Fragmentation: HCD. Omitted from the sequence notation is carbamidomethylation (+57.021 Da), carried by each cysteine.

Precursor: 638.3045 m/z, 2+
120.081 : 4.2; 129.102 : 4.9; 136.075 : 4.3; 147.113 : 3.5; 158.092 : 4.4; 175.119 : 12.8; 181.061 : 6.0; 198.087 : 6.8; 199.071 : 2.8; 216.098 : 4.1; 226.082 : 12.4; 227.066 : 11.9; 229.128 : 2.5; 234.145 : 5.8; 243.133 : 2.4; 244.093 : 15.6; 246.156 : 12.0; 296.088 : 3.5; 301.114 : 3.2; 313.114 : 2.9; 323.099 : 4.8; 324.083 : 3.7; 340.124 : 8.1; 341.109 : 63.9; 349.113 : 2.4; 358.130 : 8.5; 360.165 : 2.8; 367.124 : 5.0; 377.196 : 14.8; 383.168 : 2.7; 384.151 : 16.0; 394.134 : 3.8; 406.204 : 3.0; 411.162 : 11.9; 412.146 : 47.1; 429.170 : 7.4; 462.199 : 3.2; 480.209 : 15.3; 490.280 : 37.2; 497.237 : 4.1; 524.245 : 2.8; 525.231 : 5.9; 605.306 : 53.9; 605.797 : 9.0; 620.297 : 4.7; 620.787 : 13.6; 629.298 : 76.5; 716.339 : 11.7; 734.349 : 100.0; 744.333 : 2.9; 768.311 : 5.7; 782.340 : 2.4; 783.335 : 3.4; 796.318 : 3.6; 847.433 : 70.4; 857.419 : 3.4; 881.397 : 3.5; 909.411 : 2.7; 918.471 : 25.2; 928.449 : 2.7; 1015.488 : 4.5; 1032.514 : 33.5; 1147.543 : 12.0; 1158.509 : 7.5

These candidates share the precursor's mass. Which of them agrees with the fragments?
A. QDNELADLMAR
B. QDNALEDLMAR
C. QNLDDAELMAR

B fits best. The b and y ions that match come to 10 for A, 12 for B and 5 for C.

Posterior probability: 99%
Fragment assignments: 158.092 (y1-NH3), 175.119 (y1), 216.098 (a2), 226.082 (b2-H2O), 227.066 (b2-NH3), 229.128 (y2-NH3), 243.133 (LE internal), 244.093 (b2), 246.156 (y2), 301.114 (DNA internal), 340.124 (b3-H2O), 341.109 (b3-NH3), 377.196 (y3), 411.162 (b4-H2O), 412.146 (b4-NH3), 429.170 (b4), 490.280 (y4), 524.245 (b5-H2O), 525.231 (b5-NH3), 605.306 (y5), 629.298 (precursor-H2O++), 716.339 (y6-H2O), 734.349 (y6), 768.311 (b7-H2O), 847.433 (y7), 881.397 (b8-H2O), 918.471 (y8), 1015.488 (y9-NH3), 1032.514 (y9), 1147.543 (y10)